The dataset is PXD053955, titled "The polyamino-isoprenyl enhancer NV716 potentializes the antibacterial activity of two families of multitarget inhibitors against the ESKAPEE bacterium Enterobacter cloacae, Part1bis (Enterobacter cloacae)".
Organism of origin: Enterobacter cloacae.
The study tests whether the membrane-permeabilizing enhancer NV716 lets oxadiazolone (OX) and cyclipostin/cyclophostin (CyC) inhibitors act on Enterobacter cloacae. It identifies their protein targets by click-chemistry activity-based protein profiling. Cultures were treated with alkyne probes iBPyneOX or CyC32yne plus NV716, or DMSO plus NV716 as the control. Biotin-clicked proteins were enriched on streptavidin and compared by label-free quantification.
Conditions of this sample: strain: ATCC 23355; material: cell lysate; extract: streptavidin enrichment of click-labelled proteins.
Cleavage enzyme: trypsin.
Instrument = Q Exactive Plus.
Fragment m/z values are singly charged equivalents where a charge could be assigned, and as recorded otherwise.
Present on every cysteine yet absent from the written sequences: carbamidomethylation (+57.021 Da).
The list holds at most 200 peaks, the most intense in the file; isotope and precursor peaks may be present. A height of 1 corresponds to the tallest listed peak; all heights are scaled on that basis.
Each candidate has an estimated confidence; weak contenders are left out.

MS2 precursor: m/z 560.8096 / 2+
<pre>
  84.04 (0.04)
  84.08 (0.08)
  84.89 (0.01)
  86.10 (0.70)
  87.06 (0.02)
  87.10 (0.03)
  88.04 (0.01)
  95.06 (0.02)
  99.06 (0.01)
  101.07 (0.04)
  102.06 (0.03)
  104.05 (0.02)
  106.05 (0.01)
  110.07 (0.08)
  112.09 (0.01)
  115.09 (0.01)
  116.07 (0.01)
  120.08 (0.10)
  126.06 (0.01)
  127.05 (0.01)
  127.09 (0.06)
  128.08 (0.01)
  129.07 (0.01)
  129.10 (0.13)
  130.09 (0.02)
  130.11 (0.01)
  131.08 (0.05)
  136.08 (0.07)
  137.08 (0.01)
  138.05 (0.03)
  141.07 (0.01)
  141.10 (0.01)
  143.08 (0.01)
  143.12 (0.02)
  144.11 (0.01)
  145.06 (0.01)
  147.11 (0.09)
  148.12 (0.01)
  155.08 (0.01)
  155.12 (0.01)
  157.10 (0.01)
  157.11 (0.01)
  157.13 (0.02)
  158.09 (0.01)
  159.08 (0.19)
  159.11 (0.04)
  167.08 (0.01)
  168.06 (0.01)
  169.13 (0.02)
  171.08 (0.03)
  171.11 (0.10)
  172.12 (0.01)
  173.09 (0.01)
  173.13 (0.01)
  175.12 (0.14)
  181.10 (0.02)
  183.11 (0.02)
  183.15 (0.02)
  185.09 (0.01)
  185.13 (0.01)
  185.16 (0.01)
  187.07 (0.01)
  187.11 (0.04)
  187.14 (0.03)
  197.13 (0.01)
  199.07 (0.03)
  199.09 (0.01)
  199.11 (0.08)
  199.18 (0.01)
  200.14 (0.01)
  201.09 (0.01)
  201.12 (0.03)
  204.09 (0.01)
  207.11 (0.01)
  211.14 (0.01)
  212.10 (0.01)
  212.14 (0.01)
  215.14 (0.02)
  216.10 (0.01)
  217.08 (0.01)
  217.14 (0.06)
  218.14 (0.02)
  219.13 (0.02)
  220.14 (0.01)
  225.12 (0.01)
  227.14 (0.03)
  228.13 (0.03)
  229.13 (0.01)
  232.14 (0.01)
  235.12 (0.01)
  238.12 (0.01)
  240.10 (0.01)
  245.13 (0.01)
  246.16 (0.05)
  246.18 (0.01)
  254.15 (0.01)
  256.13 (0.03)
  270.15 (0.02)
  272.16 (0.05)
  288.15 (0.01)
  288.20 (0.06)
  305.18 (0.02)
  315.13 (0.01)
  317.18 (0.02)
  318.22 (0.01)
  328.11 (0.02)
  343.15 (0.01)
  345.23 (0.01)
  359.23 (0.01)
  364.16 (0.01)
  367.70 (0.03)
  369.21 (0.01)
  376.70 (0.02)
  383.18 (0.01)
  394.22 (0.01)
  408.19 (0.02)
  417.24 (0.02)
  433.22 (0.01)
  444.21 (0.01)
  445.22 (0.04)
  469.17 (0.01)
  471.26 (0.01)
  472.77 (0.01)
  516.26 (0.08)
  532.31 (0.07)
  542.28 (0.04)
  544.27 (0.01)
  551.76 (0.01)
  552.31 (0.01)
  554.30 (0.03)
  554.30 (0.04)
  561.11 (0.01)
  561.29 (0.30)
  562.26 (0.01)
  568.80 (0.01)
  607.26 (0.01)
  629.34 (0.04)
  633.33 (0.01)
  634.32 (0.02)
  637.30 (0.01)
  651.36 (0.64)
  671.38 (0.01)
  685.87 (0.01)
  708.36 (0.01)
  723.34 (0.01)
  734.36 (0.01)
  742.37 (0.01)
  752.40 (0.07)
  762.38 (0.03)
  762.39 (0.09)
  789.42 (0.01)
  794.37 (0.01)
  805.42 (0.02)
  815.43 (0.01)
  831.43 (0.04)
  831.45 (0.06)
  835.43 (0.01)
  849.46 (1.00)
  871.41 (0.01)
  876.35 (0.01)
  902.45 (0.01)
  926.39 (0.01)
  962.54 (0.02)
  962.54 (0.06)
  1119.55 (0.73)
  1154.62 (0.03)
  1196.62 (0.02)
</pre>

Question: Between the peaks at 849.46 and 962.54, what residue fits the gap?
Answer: The separation is 113.08, consistent with leucine or isoleucine (L/I) at residue mass 113.08.

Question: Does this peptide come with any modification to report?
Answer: Modifications to report: none.

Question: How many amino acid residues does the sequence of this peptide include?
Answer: Length: 10 residues.

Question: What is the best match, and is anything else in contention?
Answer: SALPTPHEIR (very high, 99%)

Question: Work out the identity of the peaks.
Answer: 84.04 (immonium E-H2O) | 86.10 (immonium L/I) | 87.10 (immonium L/I M+1) | 102.06 (immonium E) | 110.07 (immonium H) | 112.09 (immonium R-NH3) | 131.08 (a2) | 141.07 (b2-H2O) | 157.11 (y1-H2O) | 157.13 (internal AL-CO) | 158.09 (y1-NH3) | 159.08 (b2) | 171.11 (internal PT-CO) | 172.12 (internal PT-CO M+1) | 175.12 (y1) | 181.10 (internal PT-H2O) | 183.15 (internal LP-CO) | 185.13 (internal AL) | 199.11 (internal PT) | 211.14 (internal LP) | 235.12 (internal PH) | 254.15 (b3-H2O) | 272.16 (b3) | 288.20 (y2) | 317.18 (y5-H2O^2+) | 364.16 (internal PHE) | 367.70 (y6-H2O^2+) | 369.21 (b4) | 376.70 (y6^2+) | 417.24 (y3) | 472.77 (y8-H2O^2+) | 554.30 (y4) | 651.36 (y5) | 752.40 (y6) | 831.45 (y7-H2O) | 849.46 (y7) | 962.54 (y8)

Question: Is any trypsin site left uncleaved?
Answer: The peptide contains none.